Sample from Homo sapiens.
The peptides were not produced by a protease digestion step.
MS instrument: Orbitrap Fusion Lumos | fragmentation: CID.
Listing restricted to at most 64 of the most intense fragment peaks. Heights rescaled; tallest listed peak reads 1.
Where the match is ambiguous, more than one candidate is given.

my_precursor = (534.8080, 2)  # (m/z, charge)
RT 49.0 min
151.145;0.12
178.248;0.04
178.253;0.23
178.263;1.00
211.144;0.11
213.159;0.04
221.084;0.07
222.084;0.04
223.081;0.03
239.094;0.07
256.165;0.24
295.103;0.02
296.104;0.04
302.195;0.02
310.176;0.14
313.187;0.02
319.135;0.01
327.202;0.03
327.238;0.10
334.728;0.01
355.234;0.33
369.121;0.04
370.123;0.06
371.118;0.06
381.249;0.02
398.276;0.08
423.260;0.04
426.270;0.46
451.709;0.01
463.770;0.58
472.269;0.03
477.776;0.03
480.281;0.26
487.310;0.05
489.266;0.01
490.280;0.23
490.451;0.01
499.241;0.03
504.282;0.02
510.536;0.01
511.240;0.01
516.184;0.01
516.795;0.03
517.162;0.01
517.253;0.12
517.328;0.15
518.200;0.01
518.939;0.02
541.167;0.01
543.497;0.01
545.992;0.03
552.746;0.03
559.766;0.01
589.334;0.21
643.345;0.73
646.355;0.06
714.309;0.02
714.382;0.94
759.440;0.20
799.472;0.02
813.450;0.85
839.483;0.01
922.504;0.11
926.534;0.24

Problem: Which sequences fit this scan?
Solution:
1) AAIVAYGLYK	very strong

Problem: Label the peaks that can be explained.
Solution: 213.159 is int(IV); 256.165 is b3; 310.176 is y2; 327.238 is a4; 355.234 is b4; 398.276 is a5; 423.260 is y3; 426.270 is b5; 463.770 is y8++; 480.281 is y4; 589.334 is b6; 643.345 is y5; 646.355 is b7; 714.382 is y6; 759.440 is b8; 813.450 is y7; 922.504 is b9; 926.534 is y8